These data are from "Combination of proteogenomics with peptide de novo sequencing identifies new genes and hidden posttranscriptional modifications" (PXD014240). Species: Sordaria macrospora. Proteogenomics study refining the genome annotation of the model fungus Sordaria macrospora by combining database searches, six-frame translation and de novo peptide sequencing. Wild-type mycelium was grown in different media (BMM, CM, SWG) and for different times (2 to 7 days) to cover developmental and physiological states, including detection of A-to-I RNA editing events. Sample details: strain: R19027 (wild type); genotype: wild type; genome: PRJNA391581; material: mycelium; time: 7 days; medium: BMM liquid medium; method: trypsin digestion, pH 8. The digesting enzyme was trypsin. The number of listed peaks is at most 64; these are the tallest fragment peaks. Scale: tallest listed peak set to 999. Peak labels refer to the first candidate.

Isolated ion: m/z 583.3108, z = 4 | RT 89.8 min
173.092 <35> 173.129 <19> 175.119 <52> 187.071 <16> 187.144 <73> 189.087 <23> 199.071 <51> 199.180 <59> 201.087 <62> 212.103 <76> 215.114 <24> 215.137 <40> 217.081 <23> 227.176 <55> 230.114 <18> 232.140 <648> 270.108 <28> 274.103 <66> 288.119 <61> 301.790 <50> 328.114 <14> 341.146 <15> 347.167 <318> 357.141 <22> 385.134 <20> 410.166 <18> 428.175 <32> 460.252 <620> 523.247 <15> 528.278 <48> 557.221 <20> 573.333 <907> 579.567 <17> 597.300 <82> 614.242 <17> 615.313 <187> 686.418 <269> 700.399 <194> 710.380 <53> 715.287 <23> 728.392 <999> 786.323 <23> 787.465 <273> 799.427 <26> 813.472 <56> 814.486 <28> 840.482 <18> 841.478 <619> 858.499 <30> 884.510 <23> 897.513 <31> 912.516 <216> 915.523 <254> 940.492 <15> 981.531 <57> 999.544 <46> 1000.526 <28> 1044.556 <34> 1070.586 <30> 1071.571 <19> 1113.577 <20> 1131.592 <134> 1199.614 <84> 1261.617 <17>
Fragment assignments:
- 175.119: y1+ +R
- 232.140: y2+ +G
- 347.167: y3+ +D
- 460.252: y4+ +L
- 573.333: y5+ +L
- 686.418: y6+ +I
- 787.465: y7+ +T
- 858.499: y8+ +A
- 915.523: y9+ +G
- 1044.556: y10+ +E
- 1131.592: y11+ +S
- 528.278: b4+
- 615.313: b5+ +S
- 728.392: b6+ +L
- 841.478: b7+ +I
- 912.516: b8+ +A
- 999.544: b9+ +S
- 1070.586: b10+ +A
- 1199.614: b11+ +E
- 215.114: y2-NH3+
- 840.482: y8-H2O+
- 897.513: y9-H2O+
- 1113.577: y11-H2O+
- 597.300: b5-H2O+
- 710.380: b6-H2O+
- 981.531: b9-H2O+
- 700.399: a6+
- 173.092: int AT
- 187.071: int EG
- 187.144: int TI-CO
- 189.087: int ES-CO
- 199.071: int ES-H2O
- 199.180: int LI-CO
- 201.087: int AE
- 212.103: int ASA-H2O
- 215.137: int TI
- 217.081: int ES
- 227.176: int LI
- 230.114: int ASA
- 270.108: int SAE-H2O
- 274.103: int SEG
- 288.119: int SAE
Matches:
1. ERIESLIASAESEGATILLDGR, very high, 99%
Mass error: +0.7 ppm
Backbone bonds with an ion: 18 of 21
Order taken from the database: E1-E4